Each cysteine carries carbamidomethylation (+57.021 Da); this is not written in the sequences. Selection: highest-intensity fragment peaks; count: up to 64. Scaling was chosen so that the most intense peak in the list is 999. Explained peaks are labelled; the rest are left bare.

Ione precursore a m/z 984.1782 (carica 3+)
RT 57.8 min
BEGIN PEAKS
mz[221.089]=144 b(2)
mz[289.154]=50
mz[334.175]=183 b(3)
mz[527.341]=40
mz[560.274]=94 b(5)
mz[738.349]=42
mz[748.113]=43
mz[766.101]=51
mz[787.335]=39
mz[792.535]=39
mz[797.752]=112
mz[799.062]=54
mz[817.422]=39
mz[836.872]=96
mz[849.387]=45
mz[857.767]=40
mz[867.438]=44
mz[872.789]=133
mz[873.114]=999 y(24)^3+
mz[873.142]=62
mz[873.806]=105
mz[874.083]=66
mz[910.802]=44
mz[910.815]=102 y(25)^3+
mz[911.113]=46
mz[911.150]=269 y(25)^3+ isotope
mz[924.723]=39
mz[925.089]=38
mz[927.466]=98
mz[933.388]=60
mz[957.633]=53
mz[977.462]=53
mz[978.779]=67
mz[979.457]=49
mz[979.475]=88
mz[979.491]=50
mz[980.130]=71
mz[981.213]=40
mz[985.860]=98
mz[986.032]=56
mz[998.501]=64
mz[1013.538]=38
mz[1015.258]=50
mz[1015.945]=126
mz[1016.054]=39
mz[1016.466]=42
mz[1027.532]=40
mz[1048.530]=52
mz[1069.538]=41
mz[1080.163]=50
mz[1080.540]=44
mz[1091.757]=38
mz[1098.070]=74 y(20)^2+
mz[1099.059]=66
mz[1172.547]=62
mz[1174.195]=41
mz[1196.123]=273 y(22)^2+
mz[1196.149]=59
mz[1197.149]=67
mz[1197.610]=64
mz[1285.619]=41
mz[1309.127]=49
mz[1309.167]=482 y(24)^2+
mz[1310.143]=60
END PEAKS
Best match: GYLPEPVTVTWN[Deamidated]SGTLTN[Deamidated]GVRTFPSVR
Confidence: low

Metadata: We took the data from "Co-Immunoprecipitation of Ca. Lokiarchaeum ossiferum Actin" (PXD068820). This sample is of Candidatus Lokiarchaeum ossiferum origin. The sample: material: formaldehyde-crosslinked cell lysate; treatment: anti-Lokiactin antibody pull-down; extract: immunoprecipitation, on-bead digest. The enzyme used for digestion was trypsin. Analysis was carried out on timsTOF HT.